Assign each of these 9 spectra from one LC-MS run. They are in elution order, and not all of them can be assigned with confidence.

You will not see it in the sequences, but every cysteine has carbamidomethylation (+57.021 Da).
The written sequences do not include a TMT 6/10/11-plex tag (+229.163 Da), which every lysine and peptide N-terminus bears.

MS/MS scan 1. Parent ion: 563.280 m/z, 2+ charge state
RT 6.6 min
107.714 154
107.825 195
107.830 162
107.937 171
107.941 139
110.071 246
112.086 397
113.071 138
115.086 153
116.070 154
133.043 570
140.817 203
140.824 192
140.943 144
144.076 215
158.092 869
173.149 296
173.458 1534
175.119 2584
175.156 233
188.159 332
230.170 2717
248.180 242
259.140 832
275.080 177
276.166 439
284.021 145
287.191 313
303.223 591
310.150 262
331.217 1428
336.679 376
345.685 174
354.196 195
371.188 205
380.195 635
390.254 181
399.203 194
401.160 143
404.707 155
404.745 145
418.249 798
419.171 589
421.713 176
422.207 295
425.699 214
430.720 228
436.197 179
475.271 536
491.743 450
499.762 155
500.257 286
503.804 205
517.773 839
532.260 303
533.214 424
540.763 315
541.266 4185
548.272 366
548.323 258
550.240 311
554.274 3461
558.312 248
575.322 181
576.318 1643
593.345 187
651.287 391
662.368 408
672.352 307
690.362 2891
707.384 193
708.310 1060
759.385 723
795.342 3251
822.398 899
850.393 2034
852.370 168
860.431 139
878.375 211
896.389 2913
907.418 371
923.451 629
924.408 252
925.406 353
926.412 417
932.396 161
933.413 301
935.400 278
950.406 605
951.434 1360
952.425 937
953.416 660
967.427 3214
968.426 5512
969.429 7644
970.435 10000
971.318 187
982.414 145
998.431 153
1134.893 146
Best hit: TSGTNCTR
Estimated confidence: confident
Protein: Non-selective voltage-gated ion channel VDAC2 (VDAC2, P45880)
Taxon: Homo sapiens
Cleavage: one end was not made by the enzyme
Order taken from the database: none
Ion assignments: 112.086: imm(R-NH3); 133.043: imm(C(cam)); 158.092: y1-NH3; 175.119: y1; 230.170: whole tag; 259.140: y2-NH3; 276.166: y2; 303.223: a1; 331.217: b1; 390.254: a2; 418.249: b2; 419.171: y3-NH3; 436.197: y3; 475.271: b3; 533.214: y4-NH3; 548.323: a4; 550.240: y4; 554.274: prec-H2O++; 558.312: b4-H2O; 576.318: b4; 651.287: y5; 662.368: a5; 672.352: b5-H2O; 690.362: b5; 708.310: y6; 795.342: y7; 822.398: a6; 850.393: b6; 923.451: a7; 951.434: b7

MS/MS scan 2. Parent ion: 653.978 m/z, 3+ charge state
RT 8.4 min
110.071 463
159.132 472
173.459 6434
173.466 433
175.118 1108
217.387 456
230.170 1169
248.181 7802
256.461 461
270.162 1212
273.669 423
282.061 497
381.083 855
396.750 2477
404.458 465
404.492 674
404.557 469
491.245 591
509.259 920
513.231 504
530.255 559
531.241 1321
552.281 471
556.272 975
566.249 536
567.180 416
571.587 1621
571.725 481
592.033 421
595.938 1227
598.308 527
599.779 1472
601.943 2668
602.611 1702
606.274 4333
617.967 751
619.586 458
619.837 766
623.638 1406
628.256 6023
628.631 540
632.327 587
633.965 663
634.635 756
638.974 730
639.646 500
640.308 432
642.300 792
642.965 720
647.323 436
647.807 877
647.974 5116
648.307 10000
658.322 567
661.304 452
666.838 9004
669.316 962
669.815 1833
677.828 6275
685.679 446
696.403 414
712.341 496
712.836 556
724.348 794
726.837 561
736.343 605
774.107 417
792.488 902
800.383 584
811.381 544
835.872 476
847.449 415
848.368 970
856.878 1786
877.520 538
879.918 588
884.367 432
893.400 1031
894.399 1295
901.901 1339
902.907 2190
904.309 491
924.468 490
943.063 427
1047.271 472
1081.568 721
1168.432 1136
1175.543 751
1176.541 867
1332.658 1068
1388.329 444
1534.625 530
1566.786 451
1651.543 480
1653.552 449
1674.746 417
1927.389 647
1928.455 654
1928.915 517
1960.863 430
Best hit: CTDHNCEPYKR plus a sodium ion in place of a proton (+21.982 Da), site not determined
Estimated confidence: probable
Protein: Zona pellucida-binding protein 1 (ZPBP, Q9BS86)
Taxon: Homo sapiens
Ion assignments: 110.071: imm(H); 175.118: y1; 230.170: whole tag; 396.750: y4++; 491.245: b2; 598.308: y7++; 628.256: b3; 647.974: prec-H2O+++; 648.307: prec-NH3+++; 658.322: y8-NH3++; 666.838: y8++; 726.837: y9-NH3++; 792.488: y4; 893.400: b10++; 1081.568: y6; 1168.432: b7; 1332.658: y8

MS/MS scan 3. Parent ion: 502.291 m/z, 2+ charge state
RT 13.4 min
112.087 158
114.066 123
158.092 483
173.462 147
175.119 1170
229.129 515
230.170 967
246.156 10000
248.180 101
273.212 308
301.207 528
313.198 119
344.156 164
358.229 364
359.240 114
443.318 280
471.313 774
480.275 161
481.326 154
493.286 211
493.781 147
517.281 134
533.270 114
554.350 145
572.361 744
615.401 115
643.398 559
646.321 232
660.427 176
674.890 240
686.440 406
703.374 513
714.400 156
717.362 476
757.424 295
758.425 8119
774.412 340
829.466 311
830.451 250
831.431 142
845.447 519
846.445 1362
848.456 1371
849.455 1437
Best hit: AGLTADAR
Estimated confidence: confident
Cleavage: one end was not made by the enzyme
Order taken from the database: none
Ion assignments: 112.087: imm(R-NH3); 158.092: y1-NH3; 175.119: y1; 229.129: y2-NH3; 230.170: whole tag; 246.156: y2; 273.212: a1; 301.207: b1; 344.156: y3-NH3; 358.229: b2; 443.318: a3; 471.313: b3; 493.286: prec-H2O++; 493.781: prec-NH3++; 533.270: y5; 554.350: b4-H2O; 572.361: b4; 615.401: a5; 643.398: b5; 703.374: y7; 758.425: b6; 829.466: b7

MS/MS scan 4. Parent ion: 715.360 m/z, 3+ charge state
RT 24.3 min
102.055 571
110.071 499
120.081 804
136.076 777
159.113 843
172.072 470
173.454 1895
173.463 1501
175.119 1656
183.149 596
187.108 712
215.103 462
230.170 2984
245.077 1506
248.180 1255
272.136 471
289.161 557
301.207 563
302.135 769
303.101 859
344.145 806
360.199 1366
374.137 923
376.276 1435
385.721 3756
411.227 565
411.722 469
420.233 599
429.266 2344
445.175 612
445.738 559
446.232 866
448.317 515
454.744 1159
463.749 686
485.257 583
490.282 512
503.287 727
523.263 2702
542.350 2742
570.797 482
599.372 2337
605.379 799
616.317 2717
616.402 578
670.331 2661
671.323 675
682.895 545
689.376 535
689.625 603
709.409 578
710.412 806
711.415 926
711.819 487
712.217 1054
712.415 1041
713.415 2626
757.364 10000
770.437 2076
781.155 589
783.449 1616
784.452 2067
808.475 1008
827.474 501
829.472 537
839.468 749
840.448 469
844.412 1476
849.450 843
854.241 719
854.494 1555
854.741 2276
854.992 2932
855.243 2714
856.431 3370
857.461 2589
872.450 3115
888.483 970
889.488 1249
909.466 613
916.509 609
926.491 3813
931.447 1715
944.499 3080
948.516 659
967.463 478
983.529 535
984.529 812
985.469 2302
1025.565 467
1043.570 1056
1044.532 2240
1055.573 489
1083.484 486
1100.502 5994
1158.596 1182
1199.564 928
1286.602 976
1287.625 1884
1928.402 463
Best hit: AQLGNGSSVDEVSFYANR at M+1
Estimated confidence: confident
Protein: A-kinase anchor protein 3 (AKAP3, O75969)
Taxon: Homo sapiens
Order taken from the database: none
Ion assignments: 102.055: imm(E); 120.081: imm(F); 136.076: imm(Y); 159.113: int. SV-CO; 172.072: int. GN; 175.119: y1; 187.108: int. SV; 215.103: int. VD; 230.170: whole tag; 245.077: int. DE; 272.136: y2-NH3; 289.161: y2; 301.207: b1; 302.135: int. SVD; 344.145: int. VDE; 360.199: y3; 429.266: b2; 523.263: y4; 542.350: b3; 599.372: b4; 670.331: y5; 713.415: b5; 757.364: y6; 770.437: b6; 829.472: a7; 840.448: b7-NH3; 856.431: y7; 857.461: b7; 916.509: a8; 926.491: b8-H2O; 944.499: b8; 967.463: y8-H2O; 985.469: y8; 1025.565: b9-H2O; 1043.570: b9; 1083.484: y9-NH3; 1100.502: y9; 1158.596: b10; 1199.564: y10; 1286.602: y11

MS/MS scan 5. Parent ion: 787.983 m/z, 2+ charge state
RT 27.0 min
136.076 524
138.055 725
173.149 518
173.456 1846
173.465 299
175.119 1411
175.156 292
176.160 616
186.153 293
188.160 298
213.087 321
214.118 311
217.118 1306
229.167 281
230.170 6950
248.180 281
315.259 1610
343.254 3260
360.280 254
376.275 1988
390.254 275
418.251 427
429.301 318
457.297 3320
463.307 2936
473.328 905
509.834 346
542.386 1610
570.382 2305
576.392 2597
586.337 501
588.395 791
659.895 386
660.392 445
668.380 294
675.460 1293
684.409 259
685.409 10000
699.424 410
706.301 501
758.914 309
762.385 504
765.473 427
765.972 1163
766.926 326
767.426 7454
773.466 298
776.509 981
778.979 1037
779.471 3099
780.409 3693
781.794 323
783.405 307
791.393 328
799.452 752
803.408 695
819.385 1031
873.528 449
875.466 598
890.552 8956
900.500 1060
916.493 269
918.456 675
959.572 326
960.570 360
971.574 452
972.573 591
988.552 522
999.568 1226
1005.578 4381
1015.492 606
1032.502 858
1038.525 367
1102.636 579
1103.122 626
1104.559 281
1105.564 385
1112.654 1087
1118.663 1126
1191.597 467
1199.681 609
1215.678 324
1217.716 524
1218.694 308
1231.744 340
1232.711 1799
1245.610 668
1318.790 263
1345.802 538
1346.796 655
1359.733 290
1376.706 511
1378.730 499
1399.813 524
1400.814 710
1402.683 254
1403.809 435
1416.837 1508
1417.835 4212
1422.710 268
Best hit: LNLN(+0.98)NTVLSK
Estimated confidence: confident
Protein: Bifunctional glutamate/proline--tRNA ligase (EPRS1, P07814)
Taxon: Homo sapiens
Order taken from the database: none
Ion assignments: 230.170: whole tag; 315.259: a1; 343.254: b1; 376.275: y1; 429.301: a2; 457.297: b2; 463.307: y2; 542.386: a3; 570.382: b3; 576.392: y3; 668.380: b4-NH3; 675.460: y4; 685.409: b4; 776.509: y5; 778.979: prec-H2O++; 779.471: prec-NH3++; 799.452: b5; 873.528: y6-NH3; 890.552: y6; 900.500: b6; 971.574: a7; 988.552: y7-NH3; 999.568: b7; 1005.578: y7; 1112.654: b8; 1118.663: y8; 1199.681: b9; 1215.678: y9-NH3; 1232.711: y9

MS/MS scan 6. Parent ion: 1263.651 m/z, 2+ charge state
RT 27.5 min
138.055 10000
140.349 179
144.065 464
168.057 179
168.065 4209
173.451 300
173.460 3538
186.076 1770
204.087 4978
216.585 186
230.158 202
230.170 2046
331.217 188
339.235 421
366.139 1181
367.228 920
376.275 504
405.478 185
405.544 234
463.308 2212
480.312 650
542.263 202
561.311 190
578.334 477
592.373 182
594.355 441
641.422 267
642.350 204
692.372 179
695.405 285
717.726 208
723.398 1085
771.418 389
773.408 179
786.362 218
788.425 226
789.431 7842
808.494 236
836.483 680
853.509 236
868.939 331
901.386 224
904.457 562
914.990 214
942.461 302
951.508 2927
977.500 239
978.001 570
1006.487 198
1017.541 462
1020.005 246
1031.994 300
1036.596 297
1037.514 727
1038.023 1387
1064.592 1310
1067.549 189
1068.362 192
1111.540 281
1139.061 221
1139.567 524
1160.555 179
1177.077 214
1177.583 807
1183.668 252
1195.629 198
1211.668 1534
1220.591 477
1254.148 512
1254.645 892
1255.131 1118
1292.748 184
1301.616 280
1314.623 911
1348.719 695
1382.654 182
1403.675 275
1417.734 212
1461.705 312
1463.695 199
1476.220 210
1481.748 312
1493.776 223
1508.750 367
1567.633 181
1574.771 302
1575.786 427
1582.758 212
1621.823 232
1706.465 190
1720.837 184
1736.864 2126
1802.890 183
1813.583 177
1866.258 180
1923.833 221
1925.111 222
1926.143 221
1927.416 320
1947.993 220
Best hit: HLNEIDLFHCIDPNDSK at M+1
Estimated confidence: confident
Protein: Prostaglandin E synthase 3 (PTGES3, Q15185)
Taxon: Homo sapiens
Order taken from the database: none
Ion assignments: 230.170: whole tag; 339.235: a1; 367.228: b1; 376.275: y1; 463.308: y2; 480.312: b2; 561.311: y3-NH3; 578.334: y3; 594.355: b3; 692.372: y4; 695.405: a4; 723.398: b4; 771.418: y5-H2O; 789.431: y5; 836.483: b5; 868.939: b12++; 904.457: y6; 951.508: b6; 1017.541: y7; 1031.994: b15++; 1036.596: a7; 1064.592: b7; 1183.668: a8; 1211.668: b8; 1254.148: prec-H2O++; 1254.645: prec-H2O++ isotope; 1314.623: y9; 1348.719: b9; 1461.705: y10; 1508.750: b10; 1574.771: y11; 1575.786: y11 isotope; 1621.823: b11; 1736.864: b12; 1802.890: y13

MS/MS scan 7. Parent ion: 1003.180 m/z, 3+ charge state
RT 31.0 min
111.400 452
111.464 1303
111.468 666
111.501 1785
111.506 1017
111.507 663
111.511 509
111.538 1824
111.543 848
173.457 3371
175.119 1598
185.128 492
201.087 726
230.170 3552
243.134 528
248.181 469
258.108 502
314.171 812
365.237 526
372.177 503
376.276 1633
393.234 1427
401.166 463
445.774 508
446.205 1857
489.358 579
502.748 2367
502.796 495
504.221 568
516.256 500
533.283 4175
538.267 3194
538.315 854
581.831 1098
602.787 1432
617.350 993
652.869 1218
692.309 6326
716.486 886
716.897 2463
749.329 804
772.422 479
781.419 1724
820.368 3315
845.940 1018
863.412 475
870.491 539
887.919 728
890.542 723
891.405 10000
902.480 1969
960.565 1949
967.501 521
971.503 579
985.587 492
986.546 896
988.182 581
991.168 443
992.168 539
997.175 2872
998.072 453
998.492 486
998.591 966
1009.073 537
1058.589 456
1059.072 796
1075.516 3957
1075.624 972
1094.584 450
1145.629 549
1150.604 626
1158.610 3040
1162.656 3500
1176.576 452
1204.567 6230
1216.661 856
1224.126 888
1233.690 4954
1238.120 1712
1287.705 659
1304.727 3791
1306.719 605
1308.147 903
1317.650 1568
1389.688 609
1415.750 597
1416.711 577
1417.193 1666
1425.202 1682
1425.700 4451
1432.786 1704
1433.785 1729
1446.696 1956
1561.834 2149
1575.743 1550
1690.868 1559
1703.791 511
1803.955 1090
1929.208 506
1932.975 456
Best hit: YSN(-17.03)DGAALAELEEQAASANKPNFR
Estimated confidence: likely
Ion assignments: 175.119: y1; 185.128: int. AL; 201.087: int. AE; 230.170: whole tag; 243.134: int. EL; 258.108: int. EQ; 314.171: int. LAE; 365.237: a1; 372.177: int. ELE; 393.234: b1; 445.774: y5++; 502.796: y6++; 516.256: y4-NH3; 533.283: y4; 538.315: y7++; 581.831: y8++; 617.350: y9++; 652.869: y10++; 692.309: b4; 716.897: y11++; 749.329: b5; 781.419: y12++; 820.368: b6; 845.940: y13++; 863.412: a7; 890.542: y5; 891.405: b7; 902.480: y14++; 997.175: prec-H2O+++; 1058.589: y7-NH3; 1059.072: y17++; 1075.624: y7; 1094.584: y18++; 1145.629: y8-NH3; 1158.610: y20++; 1162.656: y8; 1176.576: a10; 1204.567: b10; 1216.661: y9-NH3; 1233.690: y9; 1238.120: b20++; 1287.705: y10-NH3; 1304.727: y10; 1308.147: y23++; 1317.650: b11; 1415.750: y11-NH3; 1432.786: y11; 1433.785: y11 isotope; 1446.696: b12; 1561.834: y12; 1575.743: b13; 1690.868: y13; 1703.791: b14; 1803.955: y14

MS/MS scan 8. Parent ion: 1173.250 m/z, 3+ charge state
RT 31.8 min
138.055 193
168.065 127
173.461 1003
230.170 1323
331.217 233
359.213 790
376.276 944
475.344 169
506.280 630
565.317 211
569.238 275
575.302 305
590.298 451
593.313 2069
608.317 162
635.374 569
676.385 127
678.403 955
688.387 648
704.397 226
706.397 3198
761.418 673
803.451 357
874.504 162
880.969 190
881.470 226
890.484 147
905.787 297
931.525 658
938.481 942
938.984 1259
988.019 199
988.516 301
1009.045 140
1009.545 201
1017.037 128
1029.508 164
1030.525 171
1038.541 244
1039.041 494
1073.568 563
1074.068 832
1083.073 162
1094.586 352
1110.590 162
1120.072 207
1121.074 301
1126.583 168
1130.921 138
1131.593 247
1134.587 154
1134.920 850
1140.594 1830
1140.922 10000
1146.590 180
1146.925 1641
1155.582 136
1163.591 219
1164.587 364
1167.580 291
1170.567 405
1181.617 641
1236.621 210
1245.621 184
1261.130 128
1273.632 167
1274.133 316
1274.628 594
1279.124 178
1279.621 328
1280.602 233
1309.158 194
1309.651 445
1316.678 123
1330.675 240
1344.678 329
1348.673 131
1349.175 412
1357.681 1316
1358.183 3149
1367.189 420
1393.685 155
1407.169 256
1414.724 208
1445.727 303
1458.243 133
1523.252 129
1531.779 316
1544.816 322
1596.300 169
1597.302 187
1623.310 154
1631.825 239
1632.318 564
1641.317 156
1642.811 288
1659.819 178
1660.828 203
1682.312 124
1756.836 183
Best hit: EFSLPPCVDEKDVTYSYGLGS(+79.97)CVK
Estimated confidence: confident
Protein: Outer dense fiber protein 1 (ODF1, Q14990)
Taxon: Homo sapiens
Order taken from the database: P6-D9, E10-K11, L19-S21
Ion assignments: 230.170: whole tag; 331.217: a1; 359.213: b1; 376.276: y1; 475.344: y2; 506.280: b2; 565.317: a3; 569.238: int. PPCVD; 575.302: b3-H2O; 593.313: b3; 635.374: y3; 678.403: a4; 688.387: b4-H2O; 704.397: y4-H3PO4; 706.397: b4; 761.418: y5-H3PO4; 803.451: b5; 874.504: y6-H3PO4; 880.969: b11++; 881.470: b11++ isotope; 931.525: y7-H3PO4; 938.481: b12++; 938.984: b12++ isotope; 988.019: b13++; 988.516: b13++ isotope; 1009.045: y14-H3PO4++; 1009.545: y14-H3PO4++ isotope; 1029.508: y7; 1038.541: b14++; 1039.041: b14++ isotope; 1073.568: y15-H3PO4++; 1074.068: y15-H3PO4++ isotope; 1094.586: y8-H3PO4; 1120.072: b15++; 1140.594: prec-H3PO4+++; 1163.591: b16++; 1167.580: prec-NH3+++; 1181.617: y9-H3PO4; 1273.632: b18++; 1274.133: b18++ isotope; 1274.628: b9; 1309.158: y19-H3PO4++; 1309.651: y19-H3PO4++ isotope; 1344.678: y10-H3PO4; 1357.681: y20-H3PO4++; 1358.183: y20-H3PO4++ isotope; 1445.727: y11-H3PO4; 1659.819: y13-H3PO4; 1660.828: y13-H3PO4 isotope

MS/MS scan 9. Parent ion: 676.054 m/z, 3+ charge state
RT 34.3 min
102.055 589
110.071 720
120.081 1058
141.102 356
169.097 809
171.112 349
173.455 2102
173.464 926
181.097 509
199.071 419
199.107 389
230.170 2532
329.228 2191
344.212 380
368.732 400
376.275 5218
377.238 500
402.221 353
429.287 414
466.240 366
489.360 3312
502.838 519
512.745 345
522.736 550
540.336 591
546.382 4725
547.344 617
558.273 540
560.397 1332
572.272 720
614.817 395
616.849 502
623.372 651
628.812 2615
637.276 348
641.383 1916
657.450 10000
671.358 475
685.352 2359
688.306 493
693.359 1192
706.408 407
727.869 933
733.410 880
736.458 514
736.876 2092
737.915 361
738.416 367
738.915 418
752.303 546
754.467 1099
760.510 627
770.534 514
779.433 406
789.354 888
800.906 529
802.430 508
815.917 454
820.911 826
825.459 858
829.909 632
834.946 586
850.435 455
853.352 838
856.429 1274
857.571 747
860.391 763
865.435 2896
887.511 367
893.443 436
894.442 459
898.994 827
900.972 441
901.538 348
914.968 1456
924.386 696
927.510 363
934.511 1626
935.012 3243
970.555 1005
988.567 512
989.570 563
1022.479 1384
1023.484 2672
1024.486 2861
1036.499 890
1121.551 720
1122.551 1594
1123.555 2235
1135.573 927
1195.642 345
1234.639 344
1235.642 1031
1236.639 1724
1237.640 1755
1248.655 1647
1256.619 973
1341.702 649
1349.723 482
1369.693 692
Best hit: none found

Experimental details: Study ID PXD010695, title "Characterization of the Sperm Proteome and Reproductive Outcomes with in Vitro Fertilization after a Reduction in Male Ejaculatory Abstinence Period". Organism(s): Homo sapiens. Sample details: material: sperm from semen; clinical group: normal. The proteins were cleaved with trypsin. How were the spectra acquired? On Orbitrap Fusion, using HCD.